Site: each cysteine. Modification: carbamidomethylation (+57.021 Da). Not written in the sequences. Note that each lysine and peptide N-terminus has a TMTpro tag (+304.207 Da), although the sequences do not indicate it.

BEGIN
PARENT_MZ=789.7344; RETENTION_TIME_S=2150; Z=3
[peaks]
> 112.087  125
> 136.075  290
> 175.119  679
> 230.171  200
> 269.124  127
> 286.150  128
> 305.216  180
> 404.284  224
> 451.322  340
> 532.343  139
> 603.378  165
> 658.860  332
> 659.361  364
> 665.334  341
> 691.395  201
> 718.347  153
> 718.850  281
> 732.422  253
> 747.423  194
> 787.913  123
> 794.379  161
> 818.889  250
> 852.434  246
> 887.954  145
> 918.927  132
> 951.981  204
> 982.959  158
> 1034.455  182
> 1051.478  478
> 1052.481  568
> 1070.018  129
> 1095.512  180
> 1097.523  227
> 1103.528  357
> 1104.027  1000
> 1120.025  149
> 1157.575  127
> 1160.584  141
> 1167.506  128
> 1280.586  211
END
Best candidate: VQAEAERLDQEEAQYQR (secure, 99%)
PTMs: only the fixed ones | Molecular formula: C93[13C]7H160N28[15N]2O36 | Calculated monoisotopic mass: 2366.1787 Da | Intensity explained: 48% | Bond coverage: 9 of 16 | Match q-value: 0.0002 | Neutral mass: 2366.181 Da
Identified fragments:
y1 175.12
y8 isotope 1052.48
y8 1051.48
b9++ isotope 659.36
y5 665.33
b9++ 658.86
immonium Y 136.08
b4 732.42
b1 404.28
y8-NH3 1034.46
tag ion 305.22
b3 603.38
y6 794.38
y11++ 718.35
b2 532.34
y2-NH3 286.15
immonium R-NH3 112.09

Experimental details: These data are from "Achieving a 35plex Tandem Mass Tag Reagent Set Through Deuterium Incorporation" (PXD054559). Sample species: Homo sapiens. Sample conditions: material: cells. Peptides were produced with trypsin as the protease. Fragmentation was carried out by HCD.